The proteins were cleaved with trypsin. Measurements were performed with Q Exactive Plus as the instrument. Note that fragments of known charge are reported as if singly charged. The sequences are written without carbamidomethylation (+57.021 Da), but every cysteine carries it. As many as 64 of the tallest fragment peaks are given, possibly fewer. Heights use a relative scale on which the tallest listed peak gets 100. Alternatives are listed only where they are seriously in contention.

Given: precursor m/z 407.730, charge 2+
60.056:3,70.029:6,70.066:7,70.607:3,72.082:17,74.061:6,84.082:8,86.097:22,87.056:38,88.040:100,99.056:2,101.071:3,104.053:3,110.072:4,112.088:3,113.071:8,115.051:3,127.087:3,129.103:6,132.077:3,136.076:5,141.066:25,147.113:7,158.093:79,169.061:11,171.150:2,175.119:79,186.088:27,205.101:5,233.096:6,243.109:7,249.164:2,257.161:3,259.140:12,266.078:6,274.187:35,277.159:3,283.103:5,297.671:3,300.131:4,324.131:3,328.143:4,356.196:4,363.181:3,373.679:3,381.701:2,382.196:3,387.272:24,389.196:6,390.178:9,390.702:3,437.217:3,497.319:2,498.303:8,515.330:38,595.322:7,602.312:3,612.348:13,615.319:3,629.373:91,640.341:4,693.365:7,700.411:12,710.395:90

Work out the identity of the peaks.
y1 +R 175.119, y2 +V 274.187, y3 +I 387.272, y4 +Q 515.330, y5 +N 629.373, y6 +A 700.411, b2 +NA 186.088, b3 +N 300.131, b6 +QIV 640.341, y2-NH3 257.161, y4-H2O 497.319, y4-NH3 498.303, y5-NH3 612.348, b2-NH3 169.061, b3-NH3 283.103, a1 87.056, a2 158.093, int(NQ) 243.109, int(NQI) 356.196, Imm-V 72.082, Imm-L/I 86.097, Imm-Q 101.071, Imm-R-NH3 112.088

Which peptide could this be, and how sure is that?
NANQIVR [confident]

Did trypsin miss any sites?
Count: 0.

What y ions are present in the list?
y1, y2, y3, y4, y5 and y6.